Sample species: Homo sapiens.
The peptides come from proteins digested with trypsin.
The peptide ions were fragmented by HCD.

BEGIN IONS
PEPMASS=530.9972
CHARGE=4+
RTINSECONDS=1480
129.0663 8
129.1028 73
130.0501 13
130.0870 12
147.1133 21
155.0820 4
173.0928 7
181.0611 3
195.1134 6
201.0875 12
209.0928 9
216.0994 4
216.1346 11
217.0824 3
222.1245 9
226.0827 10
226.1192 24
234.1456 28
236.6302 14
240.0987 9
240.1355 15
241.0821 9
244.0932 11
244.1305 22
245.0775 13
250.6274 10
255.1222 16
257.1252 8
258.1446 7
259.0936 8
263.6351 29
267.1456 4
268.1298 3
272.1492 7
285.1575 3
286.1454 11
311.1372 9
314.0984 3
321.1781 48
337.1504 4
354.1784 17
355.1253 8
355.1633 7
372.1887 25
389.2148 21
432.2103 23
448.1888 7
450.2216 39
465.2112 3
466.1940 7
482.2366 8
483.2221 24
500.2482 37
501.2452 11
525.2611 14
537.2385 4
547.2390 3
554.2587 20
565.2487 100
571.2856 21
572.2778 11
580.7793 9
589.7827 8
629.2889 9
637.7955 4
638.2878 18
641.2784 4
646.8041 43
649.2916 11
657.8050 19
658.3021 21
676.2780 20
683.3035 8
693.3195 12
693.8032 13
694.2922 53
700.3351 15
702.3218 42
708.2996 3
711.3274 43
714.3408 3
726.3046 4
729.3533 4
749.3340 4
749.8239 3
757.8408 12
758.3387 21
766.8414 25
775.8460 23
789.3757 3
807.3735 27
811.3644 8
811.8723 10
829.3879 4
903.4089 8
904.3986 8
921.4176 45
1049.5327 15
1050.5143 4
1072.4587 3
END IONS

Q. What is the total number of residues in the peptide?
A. Its length is 18 residues.

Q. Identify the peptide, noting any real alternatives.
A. DKQQAEENEKNLEDQ[+0.9840]SSK
Match probability: 99%

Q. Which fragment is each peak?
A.
ion	m/z
y1-H2O	129.1028
y1-NH3	130.0870
y1	147.1133
internal AE-CO	173.0928
internal AE	201.0875
internal EN-CO	216.0994
a2	216.1346
internal Q[+0.9840]S	217.0824
internal EN-H2O	226.0827
b2-H2O	226.1192
y2	234.1456
internal EK-H2O	240.1355
internal EE-H2O	241.0821
internal EN	244.0932
b2	244.1305
internal ED	245.0775
b4 2+	250.6274
internal QQ	257.1252
internal EK	258.1446
internal EE	259.0936
b5 2+	286.1454
y3	321.1781
b3-H2O	354.1784
b3-NH3	355.1633
b3	372.1887
y4-H2O	432.2103
y4	450.2216
b4-H2O	482.2366
b4-NH3	483.2221
b4	500.2482
y9 2+	525.2611
y5-H2O	547.2390
b5-NH3	554.2587
y5	565.2487
b5	571.2856
y10-H2O 2+	580.7793
y10 2+	589.7827
y11-H2O 2+	637.7955
y11-NH3 2+	638.2878
y11 2+	646.8041
b11-NH3 2+	649.2916
b11 2+	657.8050
b11 2+ M+1	658.3021
y6-H2O	676.2780
b6-NH3	683.3035
y6	694.2922
b6	700.3351
y12-H2O 2+	702.3218
y12 2+	711.3274
b12 2+	714.3408
y13-H2O 2+	766.8414
y13 2+	775.8460
y7	807.3735
y14 2+	811.3644
y14 2+ M+1	811.8723
y8-H2O	903.4089
y8-NH3	904.3986
y8	921.4176
b9	1072.4587

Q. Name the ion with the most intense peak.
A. The identity of the m/z 565.2487 peak is y5: the last 5 residues (DQSSK), charge 1+.

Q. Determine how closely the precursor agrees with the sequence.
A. The calculated m/z comes out at 530.9949, for an error of +4.3 ppm.